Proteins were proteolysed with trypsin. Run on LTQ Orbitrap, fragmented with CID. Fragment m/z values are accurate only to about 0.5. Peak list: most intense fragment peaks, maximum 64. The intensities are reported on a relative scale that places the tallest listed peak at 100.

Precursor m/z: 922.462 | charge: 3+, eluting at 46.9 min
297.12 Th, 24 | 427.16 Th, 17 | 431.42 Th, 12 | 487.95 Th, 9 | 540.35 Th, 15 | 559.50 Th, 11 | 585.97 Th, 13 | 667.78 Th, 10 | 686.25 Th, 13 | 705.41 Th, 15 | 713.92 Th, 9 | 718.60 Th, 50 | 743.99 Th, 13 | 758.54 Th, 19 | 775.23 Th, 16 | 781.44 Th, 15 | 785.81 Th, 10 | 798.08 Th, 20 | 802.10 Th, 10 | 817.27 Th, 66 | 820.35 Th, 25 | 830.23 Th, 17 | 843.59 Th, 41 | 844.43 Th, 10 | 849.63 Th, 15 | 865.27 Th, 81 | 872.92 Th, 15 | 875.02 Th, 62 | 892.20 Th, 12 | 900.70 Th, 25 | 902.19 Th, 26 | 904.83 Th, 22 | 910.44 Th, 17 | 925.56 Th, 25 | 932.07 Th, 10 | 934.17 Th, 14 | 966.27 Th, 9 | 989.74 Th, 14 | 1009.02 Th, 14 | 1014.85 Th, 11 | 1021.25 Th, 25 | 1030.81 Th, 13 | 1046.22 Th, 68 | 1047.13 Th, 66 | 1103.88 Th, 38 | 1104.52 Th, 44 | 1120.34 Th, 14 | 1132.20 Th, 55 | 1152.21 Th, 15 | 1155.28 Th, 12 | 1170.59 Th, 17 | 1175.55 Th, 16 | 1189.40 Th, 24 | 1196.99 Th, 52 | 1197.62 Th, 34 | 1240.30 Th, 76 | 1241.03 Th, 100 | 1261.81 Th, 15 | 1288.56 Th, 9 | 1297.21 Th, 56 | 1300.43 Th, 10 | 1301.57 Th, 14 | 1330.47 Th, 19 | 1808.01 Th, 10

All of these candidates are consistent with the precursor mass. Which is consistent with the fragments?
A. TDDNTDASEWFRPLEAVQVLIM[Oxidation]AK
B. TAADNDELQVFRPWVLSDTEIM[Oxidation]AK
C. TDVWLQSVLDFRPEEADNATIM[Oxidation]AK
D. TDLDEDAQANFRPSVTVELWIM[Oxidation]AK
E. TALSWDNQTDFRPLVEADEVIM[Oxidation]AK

E, namely TALSWDNQTDFRPLVEADEVIM[Oxidation]AK.

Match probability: 99%
Peak identities:
mz,ion
559.50,b5 or y5-18
718.60,b12^2
743.99,y13^2
817.27,y14^2
865.27,y22^3
872.92,b15^2
875.02,y15^2
892.20,y8
925.56,y16^2
989.74,y17^2
1030.81,b18^2
1046.22,y18^2
1104.52,y19^2
1120.34,y10
1132.20,b10
1196.99,y20^2
1241.03,y21^2
1297.21,y22^2